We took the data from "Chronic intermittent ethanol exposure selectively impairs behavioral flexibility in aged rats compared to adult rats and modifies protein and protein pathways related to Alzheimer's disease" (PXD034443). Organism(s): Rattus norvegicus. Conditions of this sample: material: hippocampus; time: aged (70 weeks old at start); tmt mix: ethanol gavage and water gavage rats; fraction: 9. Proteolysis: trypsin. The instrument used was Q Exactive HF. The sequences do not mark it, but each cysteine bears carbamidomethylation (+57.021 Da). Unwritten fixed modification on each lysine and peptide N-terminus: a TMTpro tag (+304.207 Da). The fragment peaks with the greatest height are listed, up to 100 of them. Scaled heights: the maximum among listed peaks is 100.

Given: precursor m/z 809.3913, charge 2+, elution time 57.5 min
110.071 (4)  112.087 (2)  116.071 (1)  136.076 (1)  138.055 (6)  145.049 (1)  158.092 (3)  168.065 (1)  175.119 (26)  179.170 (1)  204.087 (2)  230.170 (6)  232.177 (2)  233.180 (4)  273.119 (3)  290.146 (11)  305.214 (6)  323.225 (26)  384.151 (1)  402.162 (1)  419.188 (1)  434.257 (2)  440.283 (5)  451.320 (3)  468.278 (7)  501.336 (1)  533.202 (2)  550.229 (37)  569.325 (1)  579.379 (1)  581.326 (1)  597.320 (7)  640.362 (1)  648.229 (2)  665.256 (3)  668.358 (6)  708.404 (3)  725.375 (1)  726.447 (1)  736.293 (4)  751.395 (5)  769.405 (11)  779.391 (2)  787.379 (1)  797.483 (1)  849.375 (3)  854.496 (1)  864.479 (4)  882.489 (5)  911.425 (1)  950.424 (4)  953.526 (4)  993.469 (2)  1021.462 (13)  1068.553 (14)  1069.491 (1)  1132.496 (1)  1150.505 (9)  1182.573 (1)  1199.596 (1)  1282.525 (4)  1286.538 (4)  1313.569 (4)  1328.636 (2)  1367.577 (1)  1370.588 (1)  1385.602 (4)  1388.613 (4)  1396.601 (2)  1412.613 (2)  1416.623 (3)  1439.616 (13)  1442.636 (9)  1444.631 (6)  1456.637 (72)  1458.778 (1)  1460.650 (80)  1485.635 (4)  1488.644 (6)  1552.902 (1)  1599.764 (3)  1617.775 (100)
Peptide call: YEATIADMEDR
Probability correct: 99%
Lower-ranked matches: n/a
Formula: C62[13C]7H109N15[15N]2O25S
Calculated monoisotopic mass: 1616.7677 Da
Mass error: +0.2 ppm
Explained intensity: 50%
Bonds covered: 10 of 10
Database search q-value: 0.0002
Protein match: Myosin heavy chain 14 (Myh14, A0A8I6A9A3)
Neutral mass: 1616.768 Da
Ions assigned:
175.119	y1
290.146	y2
419.188	y3
550.229	y4
665.256	y5
736.293	y6
849.375	y7
950.424	y8
1021.462	y9
1150.505	y10
468.278	b1
597.320	b2
668.358	b3
769.405	b4
882.489	b5
953.526	b6
1068.553	b7
1199.596	b8
1328.636	b9
158.092	y1-NH3
273.119	y2-NH3
402.162	y3-NH3
533.202	y4-NH3
648.229	y5-NH3
1132.496	y10-H2O
751.395	b4-H2O
864.479	b5-H2O
440.283	a1
569.325	a2
640.362	a3
854.496	a5
1617.775	parent
112.087	imm R-NH3
136.076	imm Y
305.214	whole tag